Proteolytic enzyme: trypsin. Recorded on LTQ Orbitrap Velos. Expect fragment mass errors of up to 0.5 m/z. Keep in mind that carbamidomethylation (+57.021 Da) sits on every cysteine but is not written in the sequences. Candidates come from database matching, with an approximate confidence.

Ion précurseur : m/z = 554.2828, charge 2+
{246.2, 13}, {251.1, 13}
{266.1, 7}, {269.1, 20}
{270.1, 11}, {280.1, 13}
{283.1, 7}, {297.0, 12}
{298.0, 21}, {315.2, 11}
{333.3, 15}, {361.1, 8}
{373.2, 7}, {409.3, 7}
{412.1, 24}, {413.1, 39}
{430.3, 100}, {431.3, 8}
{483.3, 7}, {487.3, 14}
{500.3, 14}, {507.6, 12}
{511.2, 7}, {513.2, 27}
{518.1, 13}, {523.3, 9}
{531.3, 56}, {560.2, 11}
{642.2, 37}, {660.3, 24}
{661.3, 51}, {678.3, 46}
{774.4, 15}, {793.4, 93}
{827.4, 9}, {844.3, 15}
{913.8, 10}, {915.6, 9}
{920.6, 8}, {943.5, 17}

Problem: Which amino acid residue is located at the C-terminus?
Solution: Residue: lysine (K).

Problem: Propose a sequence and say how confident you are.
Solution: QWDFTPSVK (prob. 99%)

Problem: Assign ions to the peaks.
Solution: 246.2 is y2 +VK | 333.3 is y3 +S | 430.3 is y4 +P | 531.3 is y5 +T | 266.1 is y5^2 | 793.4 is y7 +DF | 315.2 is b2 +QW | 412.1 is b3-18 | 413.1 is b3-17 | 560.2 is b4-17 | 660.3 is b5-18 | 661.3 is b5-17 | 943.5 is b8-18 | 678.3 is y6 or b5 | 431.3 is y4 M+1

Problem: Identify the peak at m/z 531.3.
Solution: m/z 531.3 is y5: the last 5 residues (TPSVK), charge 1+.